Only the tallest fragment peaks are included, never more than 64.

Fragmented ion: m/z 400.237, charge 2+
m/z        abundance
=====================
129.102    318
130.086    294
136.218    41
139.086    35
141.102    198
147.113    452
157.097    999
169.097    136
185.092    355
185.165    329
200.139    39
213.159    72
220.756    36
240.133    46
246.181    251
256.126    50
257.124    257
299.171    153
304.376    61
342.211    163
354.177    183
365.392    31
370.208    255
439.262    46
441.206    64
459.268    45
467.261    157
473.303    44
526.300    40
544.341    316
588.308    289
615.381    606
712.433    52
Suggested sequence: SPAANIVK
Confidence: high
PTMs: none
Elemental formula: C35H62N10O11
Explained intensity: 87%
Bonds covered: 7 of 7
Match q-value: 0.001
Neutral mass: 798.459 Da
Residues whose order the peaks leave open: none
Labelled peaks: 147.113 is y1, 246.181 is y2, 473.303 is y4, 544.341 is y5, 615.381 is y6, 712.433 is y7, 185.092 is b2, 256.126 is b3, 441.206 is b5, 129.102 is y1-18, 130.086 is y1-17, 157.097 is a2, 141.102 is internal-PA-28, 169.097 is internal-PA, 185.165 is internal-IV-28, 213.159 is internal-IV, 240.133 is internal-PAA, 257.124 is internal-AAN, 299.171 is internal-ANI, 354.177 is internal-PAAN, 370.208 is internal-AANI, 467.261 is internal-PAANI

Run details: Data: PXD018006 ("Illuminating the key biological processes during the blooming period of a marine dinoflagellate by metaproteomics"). Organism(s): Prorocentrum donghaiense. Experimental condition: material: cells (field phytoplankton); setting: coastal sea, dinoflagellate bloom area; extract: tryptic peptides, high-pH reversed-phase fraction. Enzyme: trypsin. Spectra were acquired by HCD fragmentation; the instrument was Q Exactive HF.